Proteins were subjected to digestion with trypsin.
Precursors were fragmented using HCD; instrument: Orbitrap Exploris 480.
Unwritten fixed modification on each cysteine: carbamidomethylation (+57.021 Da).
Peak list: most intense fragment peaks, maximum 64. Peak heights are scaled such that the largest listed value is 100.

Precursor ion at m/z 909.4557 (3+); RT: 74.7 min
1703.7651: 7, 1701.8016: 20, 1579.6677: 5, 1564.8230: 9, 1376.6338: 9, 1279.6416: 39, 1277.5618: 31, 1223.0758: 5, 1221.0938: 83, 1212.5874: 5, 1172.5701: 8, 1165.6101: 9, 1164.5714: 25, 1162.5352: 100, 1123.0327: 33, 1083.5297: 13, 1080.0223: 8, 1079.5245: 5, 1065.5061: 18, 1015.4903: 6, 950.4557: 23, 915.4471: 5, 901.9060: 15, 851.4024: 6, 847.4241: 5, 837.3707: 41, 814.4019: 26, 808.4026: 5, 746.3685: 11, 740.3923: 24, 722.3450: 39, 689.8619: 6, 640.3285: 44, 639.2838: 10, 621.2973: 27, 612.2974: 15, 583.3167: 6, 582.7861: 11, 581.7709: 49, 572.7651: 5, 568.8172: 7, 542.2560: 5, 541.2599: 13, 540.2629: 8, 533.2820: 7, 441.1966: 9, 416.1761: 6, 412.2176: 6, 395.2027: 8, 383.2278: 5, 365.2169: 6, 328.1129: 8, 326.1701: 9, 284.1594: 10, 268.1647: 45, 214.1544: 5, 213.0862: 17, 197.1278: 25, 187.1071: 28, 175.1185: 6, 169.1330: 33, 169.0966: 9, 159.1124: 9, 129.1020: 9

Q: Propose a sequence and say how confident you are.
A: VSVPVSQEAKPDIVDPDIDTPEGYR
How sure: high
Not ruled out: n/a

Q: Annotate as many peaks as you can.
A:
- y1, 175.1185
- y3, 395.2027
- y5, 621.2973
- y6, 722.3450
- y7, 837.3707
- y8, 950.4557
- y10, 1162.5352
- y10++, 581.7709
- y11, 1277.5618
- y11++, 639.2838
- y12, 1376.6338
- y15, 1701.8016
- y15++, 851.4024
- y16++, 915.4471
- y18++, 1015.4903
- y19++, 1079.5245
- y20++, 1123.0327
- y21++, 1172.5701
- y22++, 1221.0938
- y22+++, 814.4019
- y23+++, 847.4241
- b2, 187.1071
- b4, 383.2278
- b15, 1564.8230
- y10-H2O++, 572.7651
- y22-NH3++, 1212.5874
- b2-H2O, 169.0966
- b3-H2O, 268.1647
- b4-H2O, 365.2169
- a2, 159.1124
- int. VP-CO, 169.1330
- int. VP, 197.1278
- int. PD, 213.0862
- int. SVP, 284.1594
- int. PDI, 326.1701
- int. DPD, 328.1129
- int. PVSQ, 412.2176
- int. SQEA, 416.1761
- int. DPDI, 441.1966
- int. PDIVD, 540.2629
- int. PVSQE, 541.2599
- int. PVSQEA, 612.2974
- y19++ M+1, 1080.0223